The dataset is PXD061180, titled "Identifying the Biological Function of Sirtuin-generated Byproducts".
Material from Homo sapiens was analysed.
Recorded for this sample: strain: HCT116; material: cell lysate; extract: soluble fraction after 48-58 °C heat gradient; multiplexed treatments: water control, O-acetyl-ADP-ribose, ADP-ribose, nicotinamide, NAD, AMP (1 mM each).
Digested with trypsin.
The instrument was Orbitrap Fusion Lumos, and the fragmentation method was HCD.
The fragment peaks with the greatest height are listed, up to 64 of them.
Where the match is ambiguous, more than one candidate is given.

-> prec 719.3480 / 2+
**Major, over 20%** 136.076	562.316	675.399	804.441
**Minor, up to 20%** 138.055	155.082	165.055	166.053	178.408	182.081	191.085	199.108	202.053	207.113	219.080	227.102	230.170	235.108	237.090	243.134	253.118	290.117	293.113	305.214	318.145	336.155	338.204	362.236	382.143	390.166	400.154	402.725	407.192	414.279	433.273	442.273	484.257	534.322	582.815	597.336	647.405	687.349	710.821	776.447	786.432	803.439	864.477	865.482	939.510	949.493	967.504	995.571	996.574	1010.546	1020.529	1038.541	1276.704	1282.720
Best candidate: (tmtpro)-GAEIEYAM(ox)AY, very strong, 99%
Elemental formula: C58[13C]7H97N11[15N]2O21S
Calculated monoisotopic mass: 1436.6818 Da
Precursor mass error: -0.3 ppm
Matched intensity: 76%
Cleavages seen: 9 of 9
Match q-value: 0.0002
Taxon: Homo sapiens
Matched peaks: {"804.441": "b5", "136.076": "immonium Y", "562.316": "b3", "675.399": "b4", "967.504": "b6", "1038.541": "b7", "219.080": "internal AM(ox)", "191.085": "internal AM(ox)-CO", "939.510": "a6", "182.081": "y1", "382.143": "y3-H2O", "776.447": "a5", "253.118": "y2", "433.273": "b2", "400.154": "y3", "647.405": "a4", "687.349": "prec-CH4SO 2+", "243.134": "internal EI", "290.117": "internal AM(ox)A", "336.155": "y3-CH4SO", "786.432": "b5-H2O", "1020.529": "b7-H2O", "534.322": "a3", "362.236": "b1", "305.214": "tag ion", "949.493": "b6-H2O", "235.108": "y2-H2O", "293.113": "internal EY", "1010.546": "a7", "407.192": "y4-CH4SO"}